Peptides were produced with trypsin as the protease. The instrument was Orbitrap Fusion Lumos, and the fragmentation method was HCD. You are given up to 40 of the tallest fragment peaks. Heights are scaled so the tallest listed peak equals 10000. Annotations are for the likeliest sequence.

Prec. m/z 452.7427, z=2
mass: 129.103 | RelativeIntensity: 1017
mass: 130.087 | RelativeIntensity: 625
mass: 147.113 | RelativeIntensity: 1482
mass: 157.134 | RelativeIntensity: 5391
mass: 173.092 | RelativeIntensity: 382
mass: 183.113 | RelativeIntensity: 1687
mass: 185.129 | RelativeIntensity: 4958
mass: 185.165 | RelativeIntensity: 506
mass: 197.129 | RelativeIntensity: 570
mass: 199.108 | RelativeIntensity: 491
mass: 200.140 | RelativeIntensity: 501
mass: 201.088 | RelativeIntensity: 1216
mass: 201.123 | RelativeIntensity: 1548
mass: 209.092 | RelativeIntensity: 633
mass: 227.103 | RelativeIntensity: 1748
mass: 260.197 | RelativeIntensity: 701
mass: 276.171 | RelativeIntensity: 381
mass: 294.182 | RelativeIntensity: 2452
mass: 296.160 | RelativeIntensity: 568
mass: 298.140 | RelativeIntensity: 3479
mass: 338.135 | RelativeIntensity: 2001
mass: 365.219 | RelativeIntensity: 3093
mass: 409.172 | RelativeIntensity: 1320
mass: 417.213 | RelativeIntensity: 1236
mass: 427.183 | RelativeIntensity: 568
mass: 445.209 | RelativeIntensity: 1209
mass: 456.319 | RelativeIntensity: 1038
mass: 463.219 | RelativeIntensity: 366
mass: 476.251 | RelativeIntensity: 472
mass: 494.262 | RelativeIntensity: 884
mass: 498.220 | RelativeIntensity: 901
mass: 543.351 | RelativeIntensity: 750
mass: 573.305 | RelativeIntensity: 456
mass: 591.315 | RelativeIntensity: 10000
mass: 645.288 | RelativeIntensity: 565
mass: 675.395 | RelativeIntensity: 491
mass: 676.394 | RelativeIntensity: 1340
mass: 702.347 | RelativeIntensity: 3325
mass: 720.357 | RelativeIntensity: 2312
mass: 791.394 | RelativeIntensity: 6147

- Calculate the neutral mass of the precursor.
  It is 903.471 Da, since (m/z − 1.00728) × 2 gives that value.

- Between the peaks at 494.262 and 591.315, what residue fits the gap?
  Spacing 97.053 -> proline (P), residue mass 97.053.

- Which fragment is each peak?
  {"y5": 591.315, "y7": 791.394, "a2": 157.134, "b2": 185.129, "internal AEP": 298.140, "y6-H2O": 702.347, "y3": 365.219, "y2": 294.182, "y6": 720.357, "internal EP": 227.103, "y1": 147.113, "internal AE": 201.088, "internal PEAF": 445.209, "y1-H2O": 129.103, "y4": 494.262, "internal EP-H2O": 209.092, "y1-NH3": 130.087, "y5^2": 296.160, "internal AEPE": 427.183, "internal EP-CO": 199.108, "y4-H2O": 476.251, "y5-H2O": 573.305, "internal AE-CO": 173.092, "y2-H2O": 276.171}

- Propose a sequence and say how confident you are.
  #1 IAEPEAFK (0.99)

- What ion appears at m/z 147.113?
  The signal at m/z 147.113 is annotated y1: the last residue (K), charge 1+.